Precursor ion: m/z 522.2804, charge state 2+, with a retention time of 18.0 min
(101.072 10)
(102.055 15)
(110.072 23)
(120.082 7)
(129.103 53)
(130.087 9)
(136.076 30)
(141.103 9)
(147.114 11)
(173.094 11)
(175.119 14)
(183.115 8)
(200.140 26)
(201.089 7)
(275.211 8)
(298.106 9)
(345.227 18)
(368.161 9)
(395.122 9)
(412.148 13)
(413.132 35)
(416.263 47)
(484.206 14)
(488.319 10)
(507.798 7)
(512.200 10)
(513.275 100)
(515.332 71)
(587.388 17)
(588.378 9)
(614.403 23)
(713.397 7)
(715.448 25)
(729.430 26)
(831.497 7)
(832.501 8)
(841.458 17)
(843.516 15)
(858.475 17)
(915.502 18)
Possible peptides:
* QGEDVVAGIR - 99%
Chemical formula: C43H74N14O16; Theoretical neutral mass: 1042.5407 Da; Mass error: +5.3 ppm; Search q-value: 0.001; Peptide ends: one end was not made by the enzyme; Order not shown by the fragments: G8-I9
Fragment assignments:
precursor-H2O++	513.275
y5	515.332
y4	416.263
b4-NH3	413.132
y7	729.430
y6	614.403
y3	345.227
y9	915.502
y8	858.475
imm E	102.055
y1	175.119
b4-H2O	412.148
b5-NH3	512.200
a1	101.072
b3-NH3	298.106

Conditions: Species of origin: Desulfofundulus sp. TPOSR. The proteins had been digested by trypsin. The instrument in this experiment was Orbitrap Exploris 480; ions were fragmented by HCD.